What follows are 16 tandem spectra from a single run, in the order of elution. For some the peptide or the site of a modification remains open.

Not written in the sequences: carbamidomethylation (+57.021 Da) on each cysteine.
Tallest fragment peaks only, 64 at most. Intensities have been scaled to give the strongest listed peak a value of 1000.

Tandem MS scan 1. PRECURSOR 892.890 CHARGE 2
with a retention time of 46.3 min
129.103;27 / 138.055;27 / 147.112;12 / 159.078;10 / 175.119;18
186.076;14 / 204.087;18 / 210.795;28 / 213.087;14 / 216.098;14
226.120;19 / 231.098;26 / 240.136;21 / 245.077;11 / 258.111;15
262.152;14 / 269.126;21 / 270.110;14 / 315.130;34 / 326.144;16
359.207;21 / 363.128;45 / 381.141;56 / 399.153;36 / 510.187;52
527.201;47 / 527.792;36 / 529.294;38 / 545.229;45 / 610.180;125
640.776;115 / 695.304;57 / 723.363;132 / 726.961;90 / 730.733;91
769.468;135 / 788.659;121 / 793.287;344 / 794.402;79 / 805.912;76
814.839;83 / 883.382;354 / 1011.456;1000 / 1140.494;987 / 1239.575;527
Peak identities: 175.119 -> y1 +R | 723.363 -> y7 | 794.402 -> y8 +A | 1011.456 -> y10 +GC | 1140.494 -> y11 +E | 1239.575 -> y12 +V | 315.130 -> b3 +QGE | 399.153 -> b4-NH3 | 883.382 -> precursor-H2O 2+ | 159.078 -> internal AS | 213.087 -> internal ET-H2O | 231.098 -> internal ET
Rank 1: QGETEVEGCASSTSSVR via the M+1 peak (90%)
Bonds covered: 7 of 16; Measured neutral mass: 1783.765 Da (M+1 peak)

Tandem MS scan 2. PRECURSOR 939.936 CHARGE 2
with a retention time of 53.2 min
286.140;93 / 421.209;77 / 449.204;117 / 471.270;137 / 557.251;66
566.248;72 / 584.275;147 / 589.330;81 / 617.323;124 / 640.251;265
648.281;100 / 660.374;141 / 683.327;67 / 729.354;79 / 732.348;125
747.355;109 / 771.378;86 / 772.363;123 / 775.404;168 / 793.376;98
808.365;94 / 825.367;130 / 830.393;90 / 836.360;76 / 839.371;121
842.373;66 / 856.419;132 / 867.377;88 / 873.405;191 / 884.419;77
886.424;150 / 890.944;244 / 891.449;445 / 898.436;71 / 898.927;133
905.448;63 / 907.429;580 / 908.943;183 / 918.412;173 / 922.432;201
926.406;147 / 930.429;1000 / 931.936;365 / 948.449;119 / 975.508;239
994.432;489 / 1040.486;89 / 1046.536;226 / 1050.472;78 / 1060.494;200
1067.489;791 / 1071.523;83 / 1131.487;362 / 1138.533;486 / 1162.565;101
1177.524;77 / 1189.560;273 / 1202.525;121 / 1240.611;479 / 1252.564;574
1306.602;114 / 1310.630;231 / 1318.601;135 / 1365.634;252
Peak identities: 648.281 -> y5 | 836.360 -> y7 +ST | 994.432 -> y9 +GT | 1131.487 -> y10 +H | 566.248 -> y10 2+ | 1202.525 -> y11 +A | 825.367 -> y15 2+ | 286.140 -> b3 +DIG | 449.204 -> b4 +Y | 772.363 -> y7-CH4SO | 1067.489 -> y10-CH4SO | 1138.533 -> y11-CH4SO | 1252.564 -> y12-CH4SO | 793.376 -> y15-CH4SO 2+ | 873.405 -> y16-NH3 2+ | 729.354 -> b7-H2O | 421.209 -> a4 | 907.429 -> precursor-CH4SO 2+ | 930.429 -> precursor-H2O 2+
Rank 1: DIGYINAHGTSTPM(+15.99)NDR via the M+1 peak (98%)
Bonds covered: 8 of 16; Measured neutral mass: 1877.857 Da (M+1 peak)

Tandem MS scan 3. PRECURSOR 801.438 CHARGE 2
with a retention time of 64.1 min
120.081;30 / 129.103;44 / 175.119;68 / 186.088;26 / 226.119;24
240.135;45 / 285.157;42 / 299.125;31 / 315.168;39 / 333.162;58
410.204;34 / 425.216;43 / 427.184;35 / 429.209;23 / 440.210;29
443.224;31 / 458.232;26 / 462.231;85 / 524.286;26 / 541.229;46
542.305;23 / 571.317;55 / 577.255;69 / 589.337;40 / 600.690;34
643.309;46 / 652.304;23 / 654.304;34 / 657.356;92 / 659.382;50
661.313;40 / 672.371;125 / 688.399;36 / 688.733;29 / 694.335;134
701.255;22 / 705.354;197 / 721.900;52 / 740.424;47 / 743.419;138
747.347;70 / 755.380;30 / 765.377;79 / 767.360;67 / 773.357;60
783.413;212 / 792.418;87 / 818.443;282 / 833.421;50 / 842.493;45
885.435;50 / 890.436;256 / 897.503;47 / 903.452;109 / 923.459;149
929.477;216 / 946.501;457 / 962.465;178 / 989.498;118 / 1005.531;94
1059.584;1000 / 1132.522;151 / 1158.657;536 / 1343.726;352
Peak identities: 175.119 -> y1 +R | 462.231 -> y4 +ETG | 577.255 -> y5 +D | 705.354 -> y6 +K | 818.443 -> y7 +L | 946.501 -> y8 +Q | 1059.584 -> y9 +I | 1158.657 -> y10 +V | 1343.726 -> y12 +GQ | 672.371 -> y12 2+ | 721.900 -> y13 2+ +V | 315.168 -> b4 | 443.224 -> b5 +Q | 929.477 -> y8-NH3 | 571.317 -> y10-NH3 2+ | 240.135 -> b3-H2O | 425.216 -> b5-H2O | 524.286 -> b6-H2O | 792.418 -> precursor-NH3 2+ | 186.088 -> internal GQ | 285.157 -> internal VGQ
Rank 1: GTVGQVIQLKDETGR via the M+1 peak (99%)
Bonds covered: 11 of 14; Measured neutral mass: 1600.861 Da (M+1 peak)

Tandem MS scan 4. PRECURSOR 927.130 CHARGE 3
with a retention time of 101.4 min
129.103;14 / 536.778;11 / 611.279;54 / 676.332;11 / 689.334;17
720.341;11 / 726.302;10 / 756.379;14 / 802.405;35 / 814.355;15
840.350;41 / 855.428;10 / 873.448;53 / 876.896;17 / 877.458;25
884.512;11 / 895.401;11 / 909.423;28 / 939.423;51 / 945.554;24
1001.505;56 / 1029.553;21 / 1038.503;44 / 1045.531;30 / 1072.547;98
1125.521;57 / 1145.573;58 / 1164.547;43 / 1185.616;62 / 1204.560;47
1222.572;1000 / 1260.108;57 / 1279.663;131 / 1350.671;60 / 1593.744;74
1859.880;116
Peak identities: 611.279 -> y5 | 726.302 -> y6 +D | 840.350 -> y7 +N | 939.423 -> y8 +V | 1038.503 -> y9 +V | 1125.521 -> y10 +S | 1222.572 -> y11 +P | 1350.671 -> y12 +K | 1593.744 -> y14 +NE | 1045.531 -> y19 2+ | 1145.573 -> y21 2+ +AE | 1260.108 -> y23 2+ +TQ | 689.334 -> b6 | 802.405 -> b7 +L | 873.448 -> b8 +A | 1001.505 -> b9 +Q | 1072.547 -> b10 +A | 536.778 -> b10 2+ | 1185.616 -> b11 +I | 1204.560 -> y11-H2O | 855.428 -> b8-H2O
Rank 1: KMTQAELAQAINEKPSVVNDYESGR via the M+1 peak (99%)
Bonds covered: 16 of 24; Measured neutral mass: 2778.368 Da (M+1 peak)

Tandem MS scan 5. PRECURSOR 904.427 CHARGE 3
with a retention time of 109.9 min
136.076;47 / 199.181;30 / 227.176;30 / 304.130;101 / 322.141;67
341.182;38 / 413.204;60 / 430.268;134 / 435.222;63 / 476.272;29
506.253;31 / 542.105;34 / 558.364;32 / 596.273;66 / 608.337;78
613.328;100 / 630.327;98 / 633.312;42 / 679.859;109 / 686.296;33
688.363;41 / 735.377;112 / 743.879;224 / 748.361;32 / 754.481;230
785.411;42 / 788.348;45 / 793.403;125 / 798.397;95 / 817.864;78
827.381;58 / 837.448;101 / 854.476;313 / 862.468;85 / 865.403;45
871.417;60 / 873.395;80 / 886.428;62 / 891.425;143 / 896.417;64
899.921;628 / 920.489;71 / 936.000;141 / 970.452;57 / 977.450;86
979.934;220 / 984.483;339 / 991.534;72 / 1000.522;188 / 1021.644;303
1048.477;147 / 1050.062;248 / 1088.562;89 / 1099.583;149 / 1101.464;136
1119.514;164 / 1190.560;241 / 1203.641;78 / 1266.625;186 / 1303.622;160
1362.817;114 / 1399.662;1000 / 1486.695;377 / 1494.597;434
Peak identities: 476.272 -> y4 | 613.328 -> y5 +H | 1399.662 -> y12 | 1486.695 -> y13 +S | 899.921 -> y17 2+ | 979.934 -> y18 2+ +C | 322.141 -> b3 +GTY | 435.222 -> b4 +L | 304.130 -> b3-H2O | 136.076 -> imm. Y
Rank 1: GTYLIAMCPGSASPSQQCSVHSLEK via the M+3 peak (90%)
Bonds covered: 8 of 24; Measured neutral mass: 2710.259 Da (M+3 peak)

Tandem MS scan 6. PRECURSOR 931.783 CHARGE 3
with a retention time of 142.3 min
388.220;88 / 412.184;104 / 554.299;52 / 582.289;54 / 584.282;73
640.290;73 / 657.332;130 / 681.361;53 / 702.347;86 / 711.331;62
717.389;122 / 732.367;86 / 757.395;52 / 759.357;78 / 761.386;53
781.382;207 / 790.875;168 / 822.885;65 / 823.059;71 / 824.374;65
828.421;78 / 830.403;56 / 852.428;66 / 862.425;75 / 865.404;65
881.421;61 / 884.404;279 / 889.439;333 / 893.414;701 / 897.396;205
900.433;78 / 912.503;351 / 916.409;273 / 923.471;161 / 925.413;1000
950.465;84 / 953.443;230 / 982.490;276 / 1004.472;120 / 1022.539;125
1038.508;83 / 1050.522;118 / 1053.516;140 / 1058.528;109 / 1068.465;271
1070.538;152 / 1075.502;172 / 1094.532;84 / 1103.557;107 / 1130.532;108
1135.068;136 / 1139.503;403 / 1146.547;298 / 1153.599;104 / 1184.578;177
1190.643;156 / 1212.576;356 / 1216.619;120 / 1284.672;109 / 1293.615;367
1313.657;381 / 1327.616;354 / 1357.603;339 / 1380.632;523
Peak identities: 781.382 -> y7 | 953.443 -> y9 +GD | 1068.465 -> y10 +D | 1139.503 -> y11 +A | 1357.603 -> y13 +FA | 925.413 -> y18 2+ | 582.289 -> b6 | 681.361 -> b7 +V | 828.421 -> b8 +F | 717.389 -> y7-CH4SO | 889.439 -> y9-CH4SO | 1004.472 -> y10-CH4SO | 1075.502 -> y11-CH4SO | 1146.547 -> y12-CH4SO | 1293.615 -> y13-CH4SO | 893.414 -> y18-CH4SO 2+ | 916.409 -> y18-H2O 2+ | 554.299 -> a6 | 412.184 -> internal PQAD | 640.290 -> internal PGNHSF
Rank 1: APQADVVFLPGNHSFAADGDSTAM(+15.99)ISR via the M+3 peak (90%)
Bonds covered: 9 of 26; Measured neutral mass: 2792.327 Da (M+3 peak)

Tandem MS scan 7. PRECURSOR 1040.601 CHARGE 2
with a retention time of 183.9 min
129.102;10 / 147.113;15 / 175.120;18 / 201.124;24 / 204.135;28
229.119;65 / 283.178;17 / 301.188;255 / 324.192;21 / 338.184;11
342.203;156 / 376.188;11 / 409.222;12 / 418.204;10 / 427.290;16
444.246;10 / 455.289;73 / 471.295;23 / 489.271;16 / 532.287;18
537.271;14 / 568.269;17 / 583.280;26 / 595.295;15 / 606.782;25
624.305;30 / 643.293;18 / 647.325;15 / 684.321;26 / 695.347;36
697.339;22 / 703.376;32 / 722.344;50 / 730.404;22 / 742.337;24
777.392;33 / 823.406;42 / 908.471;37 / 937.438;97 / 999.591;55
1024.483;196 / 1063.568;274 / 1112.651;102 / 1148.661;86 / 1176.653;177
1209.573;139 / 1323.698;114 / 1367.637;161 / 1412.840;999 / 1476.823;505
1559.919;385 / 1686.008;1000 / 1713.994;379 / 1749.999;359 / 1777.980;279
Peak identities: 147.113 -> y1 +K | 204.135 -> y2 +G | 301.188 -> y3 +P | 471.295 -> y5 +GI | 1476.823 -> y14 | 229.119 -> b2 +EV | 342.203 -> b3 +I | 455.289 -> b4 +L | 129.102 -> y1-H2O | 283.178 -> y3-H2O | 1412.840 -> y14-CH4SO | 730.404 -> y14-NH3 2+ | 324.192 -> b3-H2O | 201.124 -> a2 | 427.290 -> a4
Rank 1: EVILFPAM(+15.99)RPQPLVGIPGK via the M+2 peak (90%)
Bonds covered: 8 of 18; Measured neutral mass: 2079.187 Da (M+2 peak)

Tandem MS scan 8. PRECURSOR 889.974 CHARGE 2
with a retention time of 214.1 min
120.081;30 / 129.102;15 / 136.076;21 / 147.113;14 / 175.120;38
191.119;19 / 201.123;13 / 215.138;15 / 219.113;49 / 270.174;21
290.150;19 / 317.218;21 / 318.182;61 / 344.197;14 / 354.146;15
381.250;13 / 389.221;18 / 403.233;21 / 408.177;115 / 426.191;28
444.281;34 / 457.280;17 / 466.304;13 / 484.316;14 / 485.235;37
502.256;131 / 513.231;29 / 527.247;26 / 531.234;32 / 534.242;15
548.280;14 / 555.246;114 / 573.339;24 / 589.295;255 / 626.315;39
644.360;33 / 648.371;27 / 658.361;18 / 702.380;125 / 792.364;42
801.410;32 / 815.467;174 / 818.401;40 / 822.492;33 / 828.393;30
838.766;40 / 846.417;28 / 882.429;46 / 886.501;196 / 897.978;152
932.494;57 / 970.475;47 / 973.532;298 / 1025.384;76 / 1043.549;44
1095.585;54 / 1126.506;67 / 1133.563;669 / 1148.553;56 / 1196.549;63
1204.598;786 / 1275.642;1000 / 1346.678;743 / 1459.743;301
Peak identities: 175.120 -> y1 +R | 589.295 -> y5 | 702.380 -> y6 +L | 815.467 -> y7 +L | 886.501 -> y8 +A | 973.532 -> y9 +S | 1133.563 -> y10 +C | 1204.598 -> y11 +A | 1275.642 -> y12 +A | 1346.678 -> y13 +A | 219.113 -> b2 +AF | 318.182 -> b3 +V | 573.339 -> b6 +LAA | 485.235 -> y4-NH3 | 191.119 -> a2 | 201.123 -> internal LS | 120.081 -> imm. F
Rank 1: AFVLAAACSALLSPTER via the M+2 peak (99%)
Bonds covered: 12 of 16; Measured neutral mass: 1777.933 Da (M+2 peak)

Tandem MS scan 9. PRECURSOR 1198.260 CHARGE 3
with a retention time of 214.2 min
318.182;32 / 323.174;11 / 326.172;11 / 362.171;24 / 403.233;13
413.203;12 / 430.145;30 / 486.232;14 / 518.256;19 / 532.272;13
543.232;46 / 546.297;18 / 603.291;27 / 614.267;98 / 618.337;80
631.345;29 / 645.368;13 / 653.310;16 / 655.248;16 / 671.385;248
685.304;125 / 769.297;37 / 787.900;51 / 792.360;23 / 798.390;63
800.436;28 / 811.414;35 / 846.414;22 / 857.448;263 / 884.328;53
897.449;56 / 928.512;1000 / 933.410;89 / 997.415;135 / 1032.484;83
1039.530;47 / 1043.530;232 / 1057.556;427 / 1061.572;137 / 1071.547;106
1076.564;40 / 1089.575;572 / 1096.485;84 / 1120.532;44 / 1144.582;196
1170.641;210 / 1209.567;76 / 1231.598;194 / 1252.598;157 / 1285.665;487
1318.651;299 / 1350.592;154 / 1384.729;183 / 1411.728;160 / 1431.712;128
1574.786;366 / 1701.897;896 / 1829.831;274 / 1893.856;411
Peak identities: 671.385 -> y6 | 800.436 -> y7 +E | 857.448 -> y8 +G | 1043.530 -> y9 +W | 1144.582 -> y10 +T | 1231.598 -> y11 +S | 1318.651 -> y12 +S | 1431.712 -> y13 +L | 618.337 -> b6 | 1089.575 -> b11 | 1411.728 -> b14 +PPQ | 1574.786 -> b15 +Y | 787.900 -> b15 2+ | 1071.547 -> b11-H2O | 1061.572 -> a11 | 323.174 -> internal PPQ | 326.172 -> internal PLD | 413.203 -> internal PLDS | 486.232 -> internal PPQY
Rank 1: AGSVFRPLSSSPPQYPLDSSSLSSTWGEPQALSR via the M+1 peak (90%)
Bonds covered: 12 of 33; Measured neutral mass: 3591.758 Da (M+1 peak)

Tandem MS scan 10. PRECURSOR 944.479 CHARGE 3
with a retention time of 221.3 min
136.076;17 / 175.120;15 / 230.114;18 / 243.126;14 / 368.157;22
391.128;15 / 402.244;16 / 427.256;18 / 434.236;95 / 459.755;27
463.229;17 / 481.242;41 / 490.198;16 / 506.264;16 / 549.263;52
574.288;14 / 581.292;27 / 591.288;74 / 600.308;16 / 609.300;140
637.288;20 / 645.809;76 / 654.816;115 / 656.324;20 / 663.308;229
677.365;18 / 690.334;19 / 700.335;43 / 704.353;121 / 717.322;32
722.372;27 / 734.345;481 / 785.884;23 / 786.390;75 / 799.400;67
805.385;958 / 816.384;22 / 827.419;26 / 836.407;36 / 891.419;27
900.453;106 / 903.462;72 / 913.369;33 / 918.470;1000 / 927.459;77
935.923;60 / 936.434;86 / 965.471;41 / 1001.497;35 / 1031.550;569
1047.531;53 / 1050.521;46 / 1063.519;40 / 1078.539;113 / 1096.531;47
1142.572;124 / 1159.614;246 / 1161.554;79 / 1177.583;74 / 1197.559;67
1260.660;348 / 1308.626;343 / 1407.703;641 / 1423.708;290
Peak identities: 175.120 -> y1 +R | 434.236 -> y4 +STA | 549.263 -> y5 +D | 663.308 -> y6 +N | 734.345 -> y7 +A | 805.385 -> y8 +A | 918.470 -> y9 +L | 1031.550 -> y10 +L | 1159.614 -> y11 +Q | 1260.660 -> y12 +T | 1423.708 -> y13 +Y | 368.157 -> b3 +ETH | 481.242 -> b4 +L | 609.300 -> b5 +Q | 459.755 -> b8 2+ +PVL | 1078.539 -> b9 +C | 1308.626 -> b11 +TE | 654.816 -> b11 2+ | 1407.703 -> b12 +V | 704.353 -> b12 2+ | 785.884 -> b13 2+ +Y | 836.407 -> b14 2+ +T | 717.322 -> y7-NH3 | 900.453 -> y9-H2O | 1142.572 -> y11-NH3 | 463.229 -> b4-H2O | 591.288 -> b5-H2O | 581.292 -> b10-H2O 2+ | 645.809 -> b11-H2O 2+ | 230.114 -> internal TQ | 391.128 -> internal CTE | 490.198 -> internal CTEV | 506.264 -> internal YTQL | 700.335 -> internal PVLCTE | 136.076 -> imm. Y | 786.390 -> b13 2+ isotope
Rank 1: ETHLQPVLCTEVYTQLLAANDSTAR via the M+1 peak (99%)
Bonds covered: 17 of 24; Measured neutral mass: 2830.415 Da (M+1 peak)

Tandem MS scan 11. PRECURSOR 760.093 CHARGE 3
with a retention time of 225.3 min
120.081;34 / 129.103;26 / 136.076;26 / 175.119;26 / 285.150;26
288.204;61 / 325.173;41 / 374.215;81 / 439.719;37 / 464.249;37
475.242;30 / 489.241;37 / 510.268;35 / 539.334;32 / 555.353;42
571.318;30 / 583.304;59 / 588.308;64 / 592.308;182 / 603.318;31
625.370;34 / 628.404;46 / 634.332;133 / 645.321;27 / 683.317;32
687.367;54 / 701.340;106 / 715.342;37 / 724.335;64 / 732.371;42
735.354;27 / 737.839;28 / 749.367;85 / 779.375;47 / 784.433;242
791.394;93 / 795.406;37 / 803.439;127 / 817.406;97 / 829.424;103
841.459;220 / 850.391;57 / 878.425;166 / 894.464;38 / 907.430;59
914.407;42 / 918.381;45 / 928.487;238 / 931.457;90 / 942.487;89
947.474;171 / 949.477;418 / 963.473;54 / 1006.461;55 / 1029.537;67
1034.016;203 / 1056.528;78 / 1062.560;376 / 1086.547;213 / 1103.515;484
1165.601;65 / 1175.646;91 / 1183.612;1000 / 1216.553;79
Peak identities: 175.119 -> y1 +R | 374.215 -> y4 +GAA | 489.241 -> y5 +D | 588.308 -> y6 +V | 784.433 -> y8 +PV | 841.459 -> y9 +G | 928.487 -> y10 +S | 1029.537 -> y11 +T | 1086.547 -> y12 +G | 1183.612 -> y13 +P | 592.308 -> y13 2+ | 555.353 -> b6 | 1165.601 -> y13-H2O | 583.304 -> y13-H2O 2+
Rank 1: ALSLAVLAAAGGVPGTSGPVVDGAAR via the M+1 peak (90%)
Bonds covered: 11 of 25; Measured neutral mass: 2277.257 Da (M+1 peak)

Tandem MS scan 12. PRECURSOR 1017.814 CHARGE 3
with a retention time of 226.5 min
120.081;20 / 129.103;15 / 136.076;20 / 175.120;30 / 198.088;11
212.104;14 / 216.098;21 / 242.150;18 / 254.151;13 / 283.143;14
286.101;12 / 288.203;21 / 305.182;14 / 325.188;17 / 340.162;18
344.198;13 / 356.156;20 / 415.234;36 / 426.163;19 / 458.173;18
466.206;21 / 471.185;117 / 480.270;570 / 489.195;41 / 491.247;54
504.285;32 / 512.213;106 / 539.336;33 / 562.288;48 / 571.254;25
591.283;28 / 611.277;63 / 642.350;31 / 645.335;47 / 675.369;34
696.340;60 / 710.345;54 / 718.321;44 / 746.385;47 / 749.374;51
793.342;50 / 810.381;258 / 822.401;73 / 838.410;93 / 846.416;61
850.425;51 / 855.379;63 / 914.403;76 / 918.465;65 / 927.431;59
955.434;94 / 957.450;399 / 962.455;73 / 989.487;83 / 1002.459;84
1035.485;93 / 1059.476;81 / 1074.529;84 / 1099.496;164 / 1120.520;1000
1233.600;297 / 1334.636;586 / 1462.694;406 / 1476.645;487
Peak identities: 175.120 -> y1 +R | 480.270 -> y4 +PHA | 696.340 -> y6 +TD | 810.381 -> y7 +N | 957.450 -> y8 +F | 1120.520 -> y9 +Y | 1233.600 -> y10 +L | 1334.636 -> y11 +T | 1462.694 -> y12 +Q | 1074.529 -> y18 2+ | 216.098 -> b2 +QS | 489.195 -> b5 +SAD | 340.162 -> y6-NH3 2+ | 198.088 -> b2-H2O | 286.101 -> b3-NH3 | 356.156 -> b4-H2O | 471.185 -> b5-H2O | 242.150 -> internal LQ | 120.081 -> imm. F | 136.076 -> imm. Y
Rank 1: QSSADP(+15.99)GGQGDVVQMLQTLYFNTDPHAR via the M+3 peak (55%) or QSSADPGGQGDVVQM(+15.99)LQTLYFNTDPHAR via the M+3 peak (35%)
Measured neutral mass: 3050.420 Da (M+3 peak)

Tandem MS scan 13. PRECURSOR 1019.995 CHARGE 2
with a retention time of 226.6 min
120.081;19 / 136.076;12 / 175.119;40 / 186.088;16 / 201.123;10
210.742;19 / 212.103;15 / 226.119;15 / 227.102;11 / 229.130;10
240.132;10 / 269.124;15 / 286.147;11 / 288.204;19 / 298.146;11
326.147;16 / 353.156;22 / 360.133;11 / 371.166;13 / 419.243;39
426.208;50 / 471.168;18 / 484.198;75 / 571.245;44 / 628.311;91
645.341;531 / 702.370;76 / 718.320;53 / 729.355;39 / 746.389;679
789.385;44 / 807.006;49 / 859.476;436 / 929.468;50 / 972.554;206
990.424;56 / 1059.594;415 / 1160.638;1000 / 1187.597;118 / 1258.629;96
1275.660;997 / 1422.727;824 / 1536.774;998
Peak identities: 175.119 -> y1 +R | 288.204 -> y2 +L | 419.243 -> y3 +M | 645.341 -> y5 +PE | 746.389 -> y6 +T | 859.476 -> y7 +I | 972.554 -> y8 +L | 1059.594 -> y9 +S | 1160.638 -> y10 +T | 1275.660 -> y11 +D | 1422.727 -> y12 +F | 1536.774 -> y13 +N | 186.088 -> b3 +GAG | 371.166 -> b6 +AGG | 628.311 -> y5-NH3 | 729.355 -> y6-NH3 | 1258.629 -> y11-NH3 | 353.156 -> b6-H2O | 484.198 -> b7-H2O | 201.123 -> internal SL | 227.102 -> internal PE | 360.133 -> internal GGMN | 120.081 -> imm. F
Rank 1: GAGAGGMNFDTSLITPEMLR via the M+1 peak (99%)
Bonds covered: 14 of 19; Measured neutral mass: 2037.975 Da (M+1 peak)

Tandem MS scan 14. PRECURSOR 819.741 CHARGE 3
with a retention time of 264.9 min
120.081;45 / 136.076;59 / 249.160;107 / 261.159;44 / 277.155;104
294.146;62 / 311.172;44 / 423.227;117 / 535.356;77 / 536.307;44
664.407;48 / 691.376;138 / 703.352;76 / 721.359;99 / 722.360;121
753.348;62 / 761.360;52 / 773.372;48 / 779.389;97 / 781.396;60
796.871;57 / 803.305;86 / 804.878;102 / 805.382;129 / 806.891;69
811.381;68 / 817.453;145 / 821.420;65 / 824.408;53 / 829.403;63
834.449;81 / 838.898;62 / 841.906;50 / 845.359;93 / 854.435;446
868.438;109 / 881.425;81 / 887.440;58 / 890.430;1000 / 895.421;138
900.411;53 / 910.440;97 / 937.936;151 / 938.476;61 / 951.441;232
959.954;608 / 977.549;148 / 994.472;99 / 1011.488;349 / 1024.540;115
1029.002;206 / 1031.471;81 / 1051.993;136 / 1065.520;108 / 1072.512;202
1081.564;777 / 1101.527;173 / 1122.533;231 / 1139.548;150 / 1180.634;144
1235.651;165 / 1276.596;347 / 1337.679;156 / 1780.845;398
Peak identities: 423.227 -> y3 +FEK | 536.307 -> y4 +I | 779.389 -> y6 +NE | 910.440 -> y7 +M | 1011.488 -> y8 +T | 1139.548 -> y9 +Q | 1276.596 -> y10 +H | 1029.002 -> y17 2+ | 1072.512 -> y18 2+ +S | 311.172 -> b3 +NPV | 721.359 -> b7 | 834.449 -> b8 +I | 1065.520 -> b10 +AC | 722.360 -> b13 2+ +LHQ | 895.421 -> b16 2+ +TMN | 959.954 -> b17 2+ +E | 994.472 -> y8-NH3 | 1122.533 -> y9-NH3 | 294.146 -> b3-NH3 | 703.352 -> b7-H2O | 829.403 -> b15-H2O 2+ | 951.441 -> b17-NH3 2+ | 120.081 -> imm. F
Rank 1: NPVSHSVIACLHQTMNEIFEK via the M+3 peak (99%)
Bonds covered: 13 of 20; Measured neutral mass: 2456.201 Da (M+3 peak)

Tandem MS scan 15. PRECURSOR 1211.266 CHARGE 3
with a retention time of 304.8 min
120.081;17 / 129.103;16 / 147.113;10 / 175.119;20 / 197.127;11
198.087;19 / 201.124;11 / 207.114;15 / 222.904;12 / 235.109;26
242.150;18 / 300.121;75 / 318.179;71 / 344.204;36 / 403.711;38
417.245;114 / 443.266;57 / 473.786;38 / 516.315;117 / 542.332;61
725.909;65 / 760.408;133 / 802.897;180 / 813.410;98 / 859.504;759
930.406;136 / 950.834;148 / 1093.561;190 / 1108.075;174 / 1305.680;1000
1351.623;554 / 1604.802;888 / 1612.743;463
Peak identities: 147.113 -> y1 +K | 318.179 -> y3 +GN | 417.245 -> y4 +V | 516.315 -> y5 +V | 859.504 -> y8 +PFV | 1305.680 -> y12 | 1604.802 -> y15 +PSD | 802.897 -> y15 2+ | 235.109 -> b2 +SF | 1351.623 -> b11 | 129.103 -> y1-H2O | 207.114 -> a2 | 201.124 -> internal SL | 242.150 -> internal LQ | 300.121 -> internal PSD | 443.266 -> internal PFVV | 542.332 -> internal PFVVV | 120.081 -> imm. F
Rank 1: SFESLQSWKEEFLIQSSPSDPDSFPFVVVGNK via the M+1 peak (90%)
Bonds covered: 9 of 31; Measured neutral mass: 3630.776 Da (M+1 peak)

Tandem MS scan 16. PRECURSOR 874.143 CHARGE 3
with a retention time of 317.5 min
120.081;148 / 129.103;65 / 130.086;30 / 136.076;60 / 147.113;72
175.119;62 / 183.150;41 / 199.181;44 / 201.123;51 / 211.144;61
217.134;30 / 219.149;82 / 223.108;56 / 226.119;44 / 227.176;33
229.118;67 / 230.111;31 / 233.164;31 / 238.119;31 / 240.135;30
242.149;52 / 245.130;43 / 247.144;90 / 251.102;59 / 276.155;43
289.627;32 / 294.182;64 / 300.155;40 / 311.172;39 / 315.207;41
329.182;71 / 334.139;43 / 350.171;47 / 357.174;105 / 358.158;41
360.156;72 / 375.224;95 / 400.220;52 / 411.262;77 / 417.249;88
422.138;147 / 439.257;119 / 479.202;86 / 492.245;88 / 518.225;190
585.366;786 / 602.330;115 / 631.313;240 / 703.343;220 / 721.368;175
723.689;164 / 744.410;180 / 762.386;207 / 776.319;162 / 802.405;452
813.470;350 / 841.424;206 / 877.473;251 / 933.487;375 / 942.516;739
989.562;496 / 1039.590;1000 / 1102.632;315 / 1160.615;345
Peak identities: 147.113 -> y1 +K | 276.155 -> y2 +E | 375.224 -> y3 +V | 585.366 -> y5 +PI | 813.470 -> y7 +EV | 942.516 -> y8 +E | 251.102 -> b2 +SY | 350.171 -> b3 +V | 492.245 -> b5 +AA | 129.103 -> y1-H2O | 130.086 -> y1-NH3 | 703.343 -> b7-H2O | 802.405 -> b8-H2O | 223.108 -> a2 | 242.149 -> internal VAA | 311.172 -> internal TQV-H2O | 329.182 -> internal TQV | 334.139 -> internal GFE | 358.158 -> internal EEV | 400.220 -> internal ATQV | 439.257 -> internal EVPI | 518.225 -> internal PSGFE | 631.313 -> internal PSGFEL | 120.081 -> imm. F | 136.076 -> imm. Y
Rank 1: SYVAATQVIPSGFELIEEVPIVEK via the M+2 peak (90%)
Bonds covered: 9 of 23; Measured neutral mass: 2619.407 Da (M+2 peak)

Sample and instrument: The study covers Homo sapiens and Toxoplasma gondii RH. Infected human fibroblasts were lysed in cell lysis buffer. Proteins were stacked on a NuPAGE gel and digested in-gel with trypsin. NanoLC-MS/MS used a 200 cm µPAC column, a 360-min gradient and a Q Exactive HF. Recorded for this sample: strain: RH AP2XII-1 mAID / AP2XI-2 mAID; material: infected human foreskin fibroblast cells; genotype: AP2XII-1 and AP2XI-2 conditional double knockdown (auxin-inducible degron); treatment: indole-3-acetic acid (AP2 depletion); time: 48 h; medium: DMEM with 10% fetal bovine serum. Cleaved with trypsin. MS/MS acquired on Q Exactive HF.